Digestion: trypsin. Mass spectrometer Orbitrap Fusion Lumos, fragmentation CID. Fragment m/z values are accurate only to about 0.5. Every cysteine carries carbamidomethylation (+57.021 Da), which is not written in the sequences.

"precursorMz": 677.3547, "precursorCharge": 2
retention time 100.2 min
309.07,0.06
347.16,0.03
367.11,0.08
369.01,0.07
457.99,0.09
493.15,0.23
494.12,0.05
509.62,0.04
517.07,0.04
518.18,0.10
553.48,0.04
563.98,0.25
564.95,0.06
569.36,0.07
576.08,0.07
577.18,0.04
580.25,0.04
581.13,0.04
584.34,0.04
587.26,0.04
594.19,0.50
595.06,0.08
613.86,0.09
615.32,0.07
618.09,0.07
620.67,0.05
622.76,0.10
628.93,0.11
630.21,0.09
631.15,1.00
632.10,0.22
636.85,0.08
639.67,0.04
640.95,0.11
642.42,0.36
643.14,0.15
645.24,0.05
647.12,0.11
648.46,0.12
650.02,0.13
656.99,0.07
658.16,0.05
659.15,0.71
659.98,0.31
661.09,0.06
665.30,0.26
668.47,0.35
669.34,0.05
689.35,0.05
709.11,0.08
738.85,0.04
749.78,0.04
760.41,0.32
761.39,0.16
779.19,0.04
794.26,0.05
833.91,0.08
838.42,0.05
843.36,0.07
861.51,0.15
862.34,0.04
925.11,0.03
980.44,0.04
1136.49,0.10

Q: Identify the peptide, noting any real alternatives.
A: IVTDFLATFQAQ (confidence 99%)

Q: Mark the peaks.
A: 493.15 -> y4, 494.12 -> y4 isotope, 594.19 -> y5, 595.06 -> y5 isotope, 665.30 -> y6, 668.47 -> p-H2O²⁺, 689.35 -> b6, 760.41 -> b7, 761.39 -> b7 isotope, 843.36 -> b8-H2O, 861.51 -> b8, 862.34 -> b8 isotope, 1136.49 -> b10

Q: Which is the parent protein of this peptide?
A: ATP synthase subunit alpha (PIBRA_LOCUS6982, A0A9P0TKW2, Pieris brassicae), residues 541 to 552 (shared; other genes: 1).